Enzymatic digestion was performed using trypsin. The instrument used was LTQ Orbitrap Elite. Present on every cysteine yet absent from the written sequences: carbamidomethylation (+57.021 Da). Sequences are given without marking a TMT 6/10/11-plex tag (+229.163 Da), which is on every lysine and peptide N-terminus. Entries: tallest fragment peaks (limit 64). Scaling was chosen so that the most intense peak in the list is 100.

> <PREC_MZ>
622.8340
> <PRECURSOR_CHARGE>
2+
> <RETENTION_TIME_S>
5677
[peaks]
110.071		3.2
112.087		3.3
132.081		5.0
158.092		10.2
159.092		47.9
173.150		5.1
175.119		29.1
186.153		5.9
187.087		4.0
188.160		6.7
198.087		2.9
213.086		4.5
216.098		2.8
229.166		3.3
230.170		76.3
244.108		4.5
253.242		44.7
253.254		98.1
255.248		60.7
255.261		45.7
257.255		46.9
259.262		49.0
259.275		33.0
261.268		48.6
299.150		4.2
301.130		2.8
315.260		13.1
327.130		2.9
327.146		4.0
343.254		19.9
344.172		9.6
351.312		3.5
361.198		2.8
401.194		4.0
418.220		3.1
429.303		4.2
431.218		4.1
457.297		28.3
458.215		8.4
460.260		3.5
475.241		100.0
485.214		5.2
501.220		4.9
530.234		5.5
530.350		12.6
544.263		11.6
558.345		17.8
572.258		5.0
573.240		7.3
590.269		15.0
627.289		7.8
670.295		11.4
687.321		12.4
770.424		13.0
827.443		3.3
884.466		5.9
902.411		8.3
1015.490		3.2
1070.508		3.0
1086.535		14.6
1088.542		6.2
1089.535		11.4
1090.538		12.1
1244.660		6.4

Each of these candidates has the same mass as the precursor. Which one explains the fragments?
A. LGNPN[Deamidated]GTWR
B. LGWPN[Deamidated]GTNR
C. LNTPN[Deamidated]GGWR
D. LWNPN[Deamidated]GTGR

Selected: C, LNTPN[Deamidated]GGWR. b and y ions that find a matching peak: 5 for A, 3 for B, 13 for C and 3 for D.

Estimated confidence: high
Ion assignments:
ion	m/z
immonium R-NH3	112.087
y1-NH3	158.092
immonium W	159.092
y1	175.119
intact tag	230.170
internal-GGW	301.130
a1	315.260
internal-PN[Deamidated]GG	327.130
b1	343.254
y2-NH3	344.172
y2	361.198
y3-NH3	401.194
y3	418.220
a2	429.303
b2	457.297
y4-NH3	458.215
y4	475.241
a3	530.350
b3	558.345
y5-NH3	573.240
y5	590.269
y6-NH3	670.295
y6	687.321
b5	770.424
b6	827.443
b7	884.466
y8	902.411
p	1244.660